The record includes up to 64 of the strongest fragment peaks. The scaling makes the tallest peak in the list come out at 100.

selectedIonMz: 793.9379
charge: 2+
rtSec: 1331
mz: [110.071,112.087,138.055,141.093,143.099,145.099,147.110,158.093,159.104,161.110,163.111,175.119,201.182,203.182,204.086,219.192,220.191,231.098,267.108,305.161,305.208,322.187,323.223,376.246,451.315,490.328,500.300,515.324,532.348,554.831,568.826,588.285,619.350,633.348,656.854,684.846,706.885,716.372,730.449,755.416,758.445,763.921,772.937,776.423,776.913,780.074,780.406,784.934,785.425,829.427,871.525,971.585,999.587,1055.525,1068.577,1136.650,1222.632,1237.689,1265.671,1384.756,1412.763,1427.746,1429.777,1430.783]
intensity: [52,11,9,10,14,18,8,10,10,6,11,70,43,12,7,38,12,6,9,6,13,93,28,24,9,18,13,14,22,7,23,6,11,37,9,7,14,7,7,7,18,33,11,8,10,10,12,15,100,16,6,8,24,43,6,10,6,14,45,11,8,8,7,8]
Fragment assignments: 175.119 = y1 +R, 322.187 = y2 +F, 588.285 = y4 +HE, 829.427 = y6 +IQ, 1055.525 = y8 +PE, 376.246 = b1 +(itraq8)-A, 532.348 = b2 +R, 758.445 = b4 +PE, 871.525 = b5 +I, 999.587 = b6 +Q, 500.300 = b6^2, 1136.650 = b7 +H, 568.826 = b7^2, 1265.671 = b8 +E, 633.348 = b8^2, 1412.763 = b9 +F, 706.885 = b9^2, 158.093 = y1-NH3, 305.161 = y2-NH3, 515.324 = b2-NH3, 730.449 = a4, 1237.689 = a8, 1384.756 = a9, 784.934 = p-H2O^2, 785.425 = p-NH3^2, 267.108 = internal HE, 110.071 = H immonium, 112.087 = R-NH3 immonium
Ranking:
1. (itraq8)-ARPEIQHEFR (prob. 99%)
Modified residues: an iTRAQ 8-plex tag on the N-terminus
Chemical formula: C63[13C]7H111N22[15N]O19
Mass error: -1.2 ppm
Share of listed intensity explained: 62%
Protein's organism: Penaeus vannamei
Neutral mass: 1585.861 Da
Order taken from the database: P3-E4

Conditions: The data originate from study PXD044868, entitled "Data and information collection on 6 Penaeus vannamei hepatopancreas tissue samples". This one is from Penaeus vannamei. Sample conditions: material: hepatopancreas; treatment: white spot syndrome virus infection; time: 12 h post infection. The protease here was trypsin. Spectra were acquired on Q Exactive HF.